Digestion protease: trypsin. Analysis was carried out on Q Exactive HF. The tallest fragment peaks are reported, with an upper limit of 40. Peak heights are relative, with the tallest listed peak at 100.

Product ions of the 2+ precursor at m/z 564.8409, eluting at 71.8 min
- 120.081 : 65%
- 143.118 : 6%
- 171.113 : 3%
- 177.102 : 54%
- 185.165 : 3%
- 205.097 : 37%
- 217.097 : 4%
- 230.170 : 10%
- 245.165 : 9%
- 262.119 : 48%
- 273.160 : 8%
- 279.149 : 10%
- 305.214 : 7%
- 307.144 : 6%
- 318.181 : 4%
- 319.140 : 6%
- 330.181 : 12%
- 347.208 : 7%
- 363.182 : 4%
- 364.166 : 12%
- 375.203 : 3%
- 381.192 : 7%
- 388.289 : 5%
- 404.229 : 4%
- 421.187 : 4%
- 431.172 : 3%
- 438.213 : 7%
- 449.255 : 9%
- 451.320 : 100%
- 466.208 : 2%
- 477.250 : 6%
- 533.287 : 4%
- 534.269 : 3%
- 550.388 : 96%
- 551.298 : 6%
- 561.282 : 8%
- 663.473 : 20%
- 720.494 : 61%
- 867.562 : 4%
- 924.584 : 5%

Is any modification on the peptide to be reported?
Yes. The peptide carries the following: a TMTpro tag on K8.

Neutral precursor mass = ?
With 1.00728 as the proton mass, (m/z − 1.00728) × 2 = 1127.667 Da.

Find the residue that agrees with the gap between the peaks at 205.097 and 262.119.
The interval measures 57.022 and matches glycine (G), residue mass 57.021.

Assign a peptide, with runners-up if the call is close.
GFGFGLVK(+304.21) (firm, 99%)

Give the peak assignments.
120.081 (imm. F), 143.118 (int(GL-CO)), 171.113 (int(GL)), 177.102 (a2), 205.097 (b2), 262.119 (b3), 305.214 (intact tag), 318.181 (int(FGL)), 375.203 (int(GFGL)), 438.213 (a5), 451.320 (y1), 466.208 (b5), 550.388 (y2), 561.282 (b6-H2O), 663.473 (y3), 720.494 (y4), 867.562 (y5), 924.584 (y6)

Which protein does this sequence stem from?
Non-selective voltage-gated ion channel VDAC2 (Vdac2, P81155), residues 33 to 40.